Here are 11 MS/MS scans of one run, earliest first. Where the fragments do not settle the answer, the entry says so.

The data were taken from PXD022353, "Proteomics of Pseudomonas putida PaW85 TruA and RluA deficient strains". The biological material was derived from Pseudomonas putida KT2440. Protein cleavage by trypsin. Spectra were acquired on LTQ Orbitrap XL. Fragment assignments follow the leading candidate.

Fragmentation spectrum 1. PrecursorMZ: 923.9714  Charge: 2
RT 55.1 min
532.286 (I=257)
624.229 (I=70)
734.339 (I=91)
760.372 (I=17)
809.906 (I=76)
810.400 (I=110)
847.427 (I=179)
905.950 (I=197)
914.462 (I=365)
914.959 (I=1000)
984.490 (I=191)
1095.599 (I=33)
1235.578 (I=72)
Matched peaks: 532.286 y4, 734.339 y6, 760.372 y13++, 809.906 y14++, 847.427 y7, 914.462 p-H2O++, 914.959 p-NH3++, 984.490 y8, 1235.578 y10
Interpretation: QVVNGLNHHLSDTQQR selected as M+1, probable, 90%
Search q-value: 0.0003

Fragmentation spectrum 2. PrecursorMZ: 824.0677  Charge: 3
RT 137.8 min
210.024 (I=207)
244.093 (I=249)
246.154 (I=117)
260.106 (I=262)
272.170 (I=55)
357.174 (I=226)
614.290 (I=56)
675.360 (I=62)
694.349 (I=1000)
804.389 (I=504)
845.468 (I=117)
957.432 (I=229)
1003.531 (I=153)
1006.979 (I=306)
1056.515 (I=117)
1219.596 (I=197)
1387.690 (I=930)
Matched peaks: 244.093 b3, 260.106 int(AGM), 357.174 b4, 804.389 y23+++, 957.432 y18++, 1006.979 y19++, 1056.515 y20++
Interpretation: GGELVVFADEHAGMTNGEGTHVIK selected as M+2, uncertain, 60%

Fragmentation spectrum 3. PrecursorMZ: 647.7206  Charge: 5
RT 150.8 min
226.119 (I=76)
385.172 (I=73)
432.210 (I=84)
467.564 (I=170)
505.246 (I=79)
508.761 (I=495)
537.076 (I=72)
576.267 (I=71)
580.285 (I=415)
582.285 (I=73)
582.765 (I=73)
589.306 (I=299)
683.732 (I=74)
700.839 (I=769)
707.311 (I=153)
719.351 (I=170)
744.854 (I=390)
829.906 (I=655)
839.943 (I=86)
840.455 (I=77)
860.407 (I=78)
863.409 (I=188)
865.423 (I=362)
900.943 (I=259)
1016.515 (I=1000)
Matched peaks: 226.119 int(GAP), 385.172 int(PDAT), 432.210 b8++, 467.564 y13+++, 508.761 y9++, 580.285 b6, 582.285 y5, 582.765 b10++, 700.839 y13++, 719.351 y6, 860.407 b15++, 863.409 b8, 1016.515 y9
Interpretation: AHKDGAPWWDVDVNKIPDATPTVHTGNYK selected as M+2, favoured, 65%; AHKDGAPWWDVDVN(+0.98)KIPDATPTVHTGNYK selected as M+1, outside chance, 25%

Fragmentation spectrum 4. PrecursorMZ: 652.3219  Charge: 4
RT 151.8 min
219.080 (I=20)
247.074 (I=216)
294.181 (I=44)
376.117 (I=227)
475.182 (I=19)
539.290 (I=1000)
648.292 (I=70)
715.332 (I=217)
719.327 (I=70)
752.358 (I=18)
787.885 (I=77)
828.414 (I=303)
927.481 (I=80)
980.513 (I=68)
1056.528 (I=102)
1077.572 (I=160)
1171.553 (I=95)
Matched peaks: 648.292 y5, 719.327 y6, 752.358 b15++, 787.885 b16++
Interpretation: GKTAMLFEASTHSAAALAEATDEQR, outside chance, 35%; GKTAMLFEASTHSAAALAQATDEQR selected as M+1, outside chance, 20%

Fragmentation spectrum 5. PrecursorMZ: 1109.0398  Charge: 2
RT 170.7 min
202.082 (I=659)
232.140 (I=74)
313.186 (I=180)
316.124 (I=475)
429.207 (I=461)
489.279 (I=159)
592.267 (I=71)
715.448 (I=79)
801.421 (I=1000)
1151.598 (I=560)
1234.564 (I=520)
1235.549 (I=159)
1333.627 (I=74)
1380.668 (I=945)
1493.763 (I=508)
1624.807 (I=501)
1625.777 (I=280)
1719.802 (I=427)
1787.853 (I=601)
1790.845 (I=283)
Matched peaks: 202.082 b2, 232.140 y2, 316.124 b3, 429.207 b4, 489.279 y4, 592.267 b5, 715.448 y6, 1151.598 y10, 1380.668 y12, 1493.763 y13, 1624.807 y14, 1787.853 y15
Interpretation: NSNIYMINDGTYDLLKEGR selected as M+1, secure, 99%
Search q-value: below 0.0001

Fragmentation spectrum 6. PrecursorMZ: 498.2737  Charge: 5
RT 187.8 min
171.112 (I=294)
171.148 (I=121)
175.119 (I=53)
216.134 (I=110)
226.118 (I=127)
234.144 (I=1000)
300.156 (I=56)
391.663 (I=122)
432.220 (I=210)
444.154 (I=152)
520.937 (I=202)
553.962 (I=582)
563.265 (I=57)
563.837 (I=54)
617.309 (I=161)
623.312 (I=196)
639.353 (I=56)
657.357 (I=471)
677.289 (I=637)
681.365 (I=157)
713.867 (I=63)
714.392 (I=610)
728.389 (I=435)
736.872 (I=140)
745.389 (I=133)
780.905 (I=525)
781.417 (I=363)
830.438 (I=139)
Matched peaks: 171.112 b2, 216.134 y2-H2O, 234.144 y2, 300.156 int(VAE), 444.154 int(PC(+57.02)AD), 520.937 y14+++, 553.962 y15+++, 639.353 b7-H2O, 657.357 b7, 677.289 y6, 728.389 b8, 736.872 y13-NH3++, 745.389 y13++, 780.905 y14++, 830.438 y15++
Interpretation: GIDKATAAVVAELKNLSKPC(+57.02)ADSK selected as M+1, probable, 90%
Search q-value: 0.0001

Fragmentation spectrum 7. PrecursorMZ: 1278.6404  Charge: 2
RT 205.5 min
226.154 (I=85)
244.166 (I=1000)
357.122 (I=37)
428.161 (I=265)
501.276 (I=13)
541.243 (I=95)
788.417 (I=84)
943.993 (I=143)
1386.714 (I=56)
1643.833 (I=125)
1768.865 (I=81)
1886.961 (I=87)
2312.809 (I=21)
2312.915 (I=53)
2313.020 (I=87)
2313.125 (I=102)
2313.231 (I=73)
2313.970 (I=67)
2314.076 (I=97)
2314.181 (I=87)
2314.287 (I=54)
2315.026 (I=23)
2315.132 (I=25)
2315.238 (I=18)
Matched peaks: 226.154 y2-H2O, 244.166 y2, 357.122 b3, 428.161 b4, 541.243 b5, 788.417 y8, 943.993 y18++, 1386.714 y14, 1768.865 b16, 1886.961 y18, 2313.125 b22, 2314.181 y22
Interpretation: C(+39.99)VNALEPFQKGDIVVDGTSIADPK, uncertain, 40%

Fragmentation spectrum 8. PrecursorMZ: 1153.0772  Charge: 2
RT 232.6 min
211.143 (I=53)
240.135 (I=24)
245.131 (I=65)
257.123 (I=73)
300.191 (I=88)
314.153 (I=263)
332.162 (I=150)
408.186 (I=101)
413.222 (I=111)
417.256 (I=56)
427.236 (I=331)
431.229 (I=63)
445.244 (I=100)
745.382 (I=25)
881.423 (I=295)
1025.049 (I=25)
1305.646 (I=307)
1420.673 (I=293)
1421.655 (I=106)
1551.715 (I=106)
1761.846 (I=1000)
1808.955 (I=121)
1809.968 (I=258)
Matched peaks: 211.143 int(PL), 245.131 b2, 300.191 int(SIV), 314.153 b3-H2O, 332.162 b3, 427.236 b4-H2O, 445.244 b4, 745.382 y9, 881.423 y19++, 1305.646 y15, 1420.673 y16, 1551.715 y17, 1761.846 y19
Interpretation: MLSIVPLMN(+0.98)GGGLFETGAGGSAPK, probable, 90%
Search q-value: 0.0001

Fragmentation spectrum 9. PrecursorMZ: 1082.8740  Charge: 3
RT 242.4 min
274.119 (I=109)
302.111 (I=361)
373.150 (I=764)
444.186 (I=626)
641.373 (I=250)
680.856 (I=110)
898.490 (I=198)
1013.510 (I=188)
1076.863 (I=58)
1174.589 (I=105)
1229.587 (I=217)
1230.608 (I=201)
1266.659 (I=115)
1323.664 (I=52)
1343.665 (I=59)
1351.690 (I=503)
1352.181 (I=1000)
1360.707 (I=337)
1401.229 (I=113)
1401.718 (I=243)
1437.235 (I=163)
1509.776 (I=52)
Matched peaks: 274.119 a2, 302.111 b2, 373.150 b3, 444.186 b4, 641.373 y5, 680.856 y11++, 898.490 y7, 1013.510 y8, 1076.863 p-NH3+++, 1230.608 y20++, 1323.664 y22++, 1343.665 y11-NH3, 1352.181 y23++, 1360.707 y11, 1401.718 y24++, 1437.235 y25++
Interpretation: DWAAVGN(+0.98)ALDQHQLAFFPLHDWAPQLQR selected as M+1, outside chance, 35%; DWAAVGNALDQHQLAFFPLHDWAPQLQR selected as M+2, outside chance, 30%; DWAAVGNALDQ(+0.98)HQLAFFPLHDWAPQLQR selected as M+1, outside chance, 10%; DWAAVGNALDQHQ(+0.98)LAFFPLHDWAPQLQR selected as M+1, outside chance, 10%

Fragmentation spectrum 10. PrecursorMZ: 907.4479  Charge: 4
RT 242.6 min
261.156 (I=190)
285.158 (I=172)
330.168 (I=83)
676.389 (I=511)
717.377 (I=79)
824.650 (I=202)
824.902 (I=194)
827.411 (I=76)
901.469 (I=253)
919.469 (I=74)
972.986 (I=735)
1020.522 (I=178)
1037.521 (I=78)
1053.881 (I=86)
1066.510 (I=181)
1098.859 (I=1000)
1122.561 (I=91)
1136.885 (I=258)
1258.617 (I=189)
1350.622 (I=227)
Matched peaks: 261.156 y2, 330.168 b3, 919.469 y8, 972.986 y17++, 1020.522 y9, 1037.521 y27+++, 1066.510 y28+++, 1098.859 y29+++, 1122.561 y20++, 1258.617 y11
Interpretation: SELPSYVEMSEKGEIPLDTFITHTMGLEDINK selected as M+3, favoured, 80%; SELPSYVEM(+15.99)AEKGEIPLDTFITHTMGLEDINK selected as M+3, outside chance, 10%

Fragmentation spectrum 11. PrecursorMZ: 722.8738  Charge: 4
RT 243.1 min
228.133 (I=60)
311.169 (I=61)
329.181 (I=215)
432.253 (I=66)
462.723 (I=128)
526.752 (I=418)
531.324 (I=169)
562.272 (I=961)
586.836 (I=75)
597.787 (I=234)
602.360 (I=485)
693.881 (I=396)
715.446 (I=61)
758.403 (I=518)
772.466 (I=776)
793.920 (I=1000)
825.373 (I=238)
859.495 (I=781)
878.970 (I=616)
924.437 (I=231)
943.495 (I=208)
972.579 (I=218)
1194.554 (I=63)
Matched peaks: 228.133 b2, 311.169 b3-H2O, 329.181 b3, 586.836 y10++, 693.881 y12++, 758.403 y13++, 793.920 y14++, 878.970 y16++, 943.495 y17++
Interpretation: LNTIISEAC(+57.02)EGLAEVDGDLIQRETLK selected as M+1, outside chance, 30%; LNTIVTEAC(+57.02)EGLAEVDGDLIQRETLK selected as M+1, outside chance, 30%; LNTIISEAC(+57.02)EGLAEVDGELIQRDTLK selected as M+1, outside chance, 30%